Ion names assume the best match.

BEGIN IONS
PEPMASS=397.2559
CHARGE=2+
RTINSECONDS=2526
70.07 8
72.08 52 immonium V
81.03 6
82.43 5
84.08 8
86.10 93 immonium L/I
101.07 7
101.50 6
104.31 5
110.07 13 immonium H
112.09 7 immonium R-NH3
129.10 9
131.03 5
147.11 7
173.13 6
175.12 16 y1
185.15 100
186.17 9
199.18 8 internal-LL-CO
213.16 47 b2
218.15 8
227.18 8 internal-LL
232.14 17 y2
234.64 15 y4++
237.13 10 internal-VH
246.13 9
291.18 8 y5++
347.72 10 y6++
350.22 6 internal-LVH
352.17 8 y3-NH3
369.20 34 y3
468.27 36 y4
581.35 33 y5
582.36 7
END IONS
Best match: VLLVHGR [99%]
Modified residues: none
Formula: C36H64N12O8
Monoisotopic mass: 792.4970 Da
Precursor error: +0.3 ppm
Intensity explained: 67%
Bonds covered: 6 of 6
From protein: alanine transaminase (SPD_1791, A0A0H2ZPC0)

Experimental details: The study covers Streptococcus pneumoniae TIGR4 and Streptococcus pneumoniae D39. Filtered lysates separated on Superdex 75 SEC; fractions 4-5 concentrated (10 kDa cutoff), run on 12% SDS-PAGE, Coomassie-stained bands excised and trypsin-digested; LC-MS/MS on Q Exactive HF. enzyme=trypsin. Tandem mass spectra were obtained on Q Exactive HF.